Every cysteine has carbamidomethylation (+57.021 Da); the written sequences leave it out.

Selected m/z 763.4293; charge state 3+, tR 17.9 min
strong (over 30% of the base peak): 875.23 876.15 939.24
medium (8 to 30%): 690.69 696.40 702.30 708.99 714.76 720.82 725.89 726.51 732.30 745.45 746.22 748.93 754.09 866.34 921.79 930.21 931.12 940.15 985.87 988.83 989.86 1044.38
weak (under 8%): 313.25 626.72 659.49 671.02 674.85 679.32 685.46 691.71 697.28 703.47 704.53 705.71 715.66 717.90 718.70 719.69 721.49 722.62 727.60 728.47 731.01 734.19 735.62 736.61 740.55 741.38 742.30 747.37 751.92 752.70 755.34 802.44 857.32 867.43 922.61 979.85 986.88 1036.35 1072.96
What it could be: {"IAQVKPNNTGIRASVYEKTAK": 0.90}
Calculated mass: 2287.2648 Da; Precursor mass error: +0.5 ppm; Matched intensity: 35%; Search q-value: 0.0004; Precursor neutral mass: 2287.266 Da
Assignments: 313.25 [b3] | 702.30 [y19(3+)] | 714.76 [b20(3+)] | 725.89 [b14(2+) or y20(3+)] | 875.23 [y16(2+)] | 921.79 [b17(2+)] | 930.21 [y17-H2O(2+)] | 939.24 [y17(2+)] | 985.87 [b18(2+)] | 988.83 [y18(2+)]

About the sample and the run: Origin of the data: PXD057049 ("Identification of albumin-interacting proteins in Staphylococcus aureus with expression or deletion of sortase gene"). The origin of the sample is Staphylococcus aureus. The sample: genotype: wild type; treatment: albumin bait; extract: albumin pull-down. The enzyme used for digestion was trypsin. Note that the data were acquired on LTQ Orbitrap Elite with CID fragmentation. Fragments were measured at unit resolution, so match them within 0.5 m/z.